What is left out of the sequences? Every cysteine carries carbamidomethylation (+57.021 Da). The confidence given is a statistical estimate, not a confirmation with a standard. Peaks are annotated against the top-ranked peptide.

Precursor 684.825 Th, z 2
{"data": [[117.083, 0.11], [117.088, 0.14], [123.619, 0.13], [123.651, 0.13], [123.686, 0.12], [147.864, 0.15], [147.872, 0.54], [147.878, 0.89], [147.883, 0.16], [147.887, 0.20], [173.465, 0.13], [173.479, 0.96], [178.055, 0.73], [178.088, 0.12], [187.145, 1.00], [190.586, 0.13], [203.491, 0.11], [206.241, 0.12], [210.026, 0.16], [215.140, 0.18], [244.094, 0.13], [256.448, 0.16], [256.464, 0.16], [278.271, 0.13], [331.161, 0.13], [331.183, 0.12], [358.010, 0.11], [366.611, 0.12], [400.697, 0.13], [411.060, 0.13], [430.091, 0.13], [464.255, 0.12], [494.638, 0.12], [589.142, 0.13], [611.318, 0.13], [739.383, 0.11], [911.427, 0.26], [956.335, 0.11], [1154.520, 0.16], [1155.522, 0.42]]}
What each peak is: a2 (187.15), b2 (215.14), internal DGA (244.09), y4 (464.26), y5 (611.32), y7 (739.38), y9 (911.43), y11 (1154.52)
Candidate peptides:
1. TINEGDGAFYGPK, 85%
Mods: none
Elemental formula: C61H89N15O21
Intensity explained: 23%
Species: Nitratidesulfovibrio vulgaris
Order not shown by the fragments: T1-I2, N3-E4, G5-D6, G7-A8, Y10-K13

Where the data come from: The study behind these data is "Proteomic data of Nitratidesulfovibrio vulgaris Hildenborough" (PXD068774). Sample from Nitratidesulfovibrio vulgaris str. Hildenborough. Conditions of this sample: strain: Hildenborough DSM 644; material: whole cell pellet; treatment: no sulfamethoxazole; dose: 0 µM; medium: hydrogen, acetate, sulfate; time: day 31, late stationary phase; extract: tryptic digest of crude extract. The peptides result from digestion with trypsin. Spectra were recorded on Orbitrap Fusion using HCD fragmentation.